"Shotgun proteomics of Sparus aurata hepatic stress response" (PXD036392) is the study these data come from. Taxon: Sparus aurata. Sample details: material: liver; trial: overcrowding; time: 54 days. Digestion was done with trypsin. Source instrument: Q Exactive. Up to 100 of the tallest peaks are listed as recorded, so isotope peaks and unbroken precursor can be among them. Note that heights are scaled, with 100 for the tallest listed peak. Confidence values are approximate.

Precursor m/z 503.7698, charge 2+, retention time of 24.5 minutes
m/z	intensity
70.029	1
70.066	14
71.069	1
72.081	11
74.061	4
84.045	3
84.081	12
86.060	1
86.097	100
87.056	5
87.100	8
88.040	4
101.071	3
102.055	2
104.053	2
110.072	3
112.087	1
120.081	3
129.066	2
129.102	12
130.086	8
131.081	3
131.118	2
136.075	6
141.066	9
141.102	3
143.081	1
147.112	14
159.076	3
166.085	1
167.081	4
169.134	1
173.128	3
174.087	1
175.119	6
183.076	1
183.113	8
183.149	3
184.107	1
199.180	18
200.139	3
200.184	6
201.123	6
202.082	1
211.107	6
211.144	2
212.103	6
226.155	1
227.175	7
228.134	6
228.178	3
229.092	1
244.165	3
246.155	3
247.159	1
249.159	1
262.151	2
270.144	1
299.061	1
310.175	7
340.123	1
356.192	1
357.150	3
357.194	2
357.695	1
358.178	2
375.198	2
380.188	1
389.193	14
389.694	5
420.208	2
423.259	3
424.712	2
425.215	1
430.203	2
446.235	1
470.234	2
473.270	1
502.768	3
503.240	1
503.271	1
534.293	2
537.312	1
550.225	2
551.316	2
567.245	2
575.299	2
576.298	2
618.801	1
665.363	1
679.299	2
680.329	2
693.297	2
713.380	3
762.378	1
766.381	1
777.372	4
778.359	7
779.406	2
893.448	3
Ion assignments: 147.112 = y1, 310.175 = y2, 423.259 = y3, 551.316 = y4, 665.363 = y5, 779.406 = y6, 893.448 = y7, 228.134 = b2, 129.102 = y1-H2O, 130.086 = y1-NH3, 534.293 = y4-NH3, 762.378 = y6-NH3, 211.107 = b2-NH3, 567.245 = b5-NH3, 680.329 = b6-NH3, 200.139 = a2, 356.192 = NQL internal, 357.150 = NNQ internal, 470.234 = NNQL internal, 84.045 = immonium Q-NH3, 84.081 = immonium K-NH3, 86.097 = immonium L/I, 87.056 = immonium N, 101.071 = immonium Q, 136.075 = immonium Y, 87.100 = immonium L/I+i
Best match: LNNNQLYK
How sure: almost certain
Molecular formula: C44H71N13O14; Mass error: +0.7 ppm; Explained intensity: 48%; Bond coverage: 7 of 7; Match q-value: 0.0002; Precursor neutral mass: 1005.525 Da; Order not shown by the fragments: none